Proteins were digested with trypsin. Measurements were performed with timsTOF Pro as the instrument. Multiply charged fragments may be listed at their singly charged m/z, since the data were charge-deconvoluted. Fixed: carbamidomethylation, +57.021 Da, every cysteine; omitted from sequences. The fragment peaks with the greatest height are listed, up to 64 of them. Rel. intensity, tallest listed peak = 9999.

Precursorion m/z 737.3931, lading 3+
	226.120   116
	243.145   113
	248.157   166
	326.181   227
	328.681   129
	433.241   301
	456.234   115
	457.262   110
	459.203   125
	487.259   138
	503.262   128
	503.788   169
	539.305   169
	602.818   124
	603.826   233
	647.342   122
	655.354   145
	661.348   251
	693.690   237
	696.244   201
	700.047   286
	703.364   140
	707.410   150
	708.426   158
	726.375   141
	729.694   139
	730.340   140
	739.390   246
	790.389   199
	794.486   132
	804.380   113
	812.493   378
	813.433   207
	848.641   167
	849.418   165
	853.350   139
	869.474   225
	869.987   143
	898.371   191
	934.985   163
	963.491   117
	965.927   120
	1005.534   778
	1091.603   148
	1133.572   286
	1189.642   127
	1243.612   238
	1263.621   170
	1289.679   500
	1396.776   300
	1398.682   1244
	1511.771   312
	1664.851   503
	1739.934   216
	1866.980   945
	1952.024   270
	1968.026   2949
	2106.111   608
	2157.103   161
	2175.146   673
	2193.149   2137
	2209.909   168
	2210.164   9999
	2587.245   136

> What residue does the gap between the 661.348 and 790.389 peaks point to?
Subtraction gives 129.041, which matches the residue mass of glutamate (E) (129.043).

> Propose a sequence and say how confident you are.
NKTEILLHQETIEDIQGTK, high

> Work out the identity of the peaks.
b2-NH3 226.120; b2 243.145; y2 248.157; b3-H2O 326.181; y4 433.241; internal-TEIL 457.262; b9 2+ 539.305; b10 2+ 603.826; y6 661.348; y7 790.389; b7-H2O 794.486; b7 812.493; y15 2+ 869.474; y10 1133.572; y11-H2O 1243.612; b11-H2O 1289.679; y12 1398.682; y13 1511.771; b14 1664.851; y16 1866.980; y17 1968.026; p 2210.164

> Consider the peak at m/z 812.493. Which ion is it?
The annotation at m/z 812.493 is b7, which stands for the first 7 residues (NKTEILL), charge 1+.

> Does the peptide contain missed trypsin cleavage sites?
The sequence shows 1: after K2.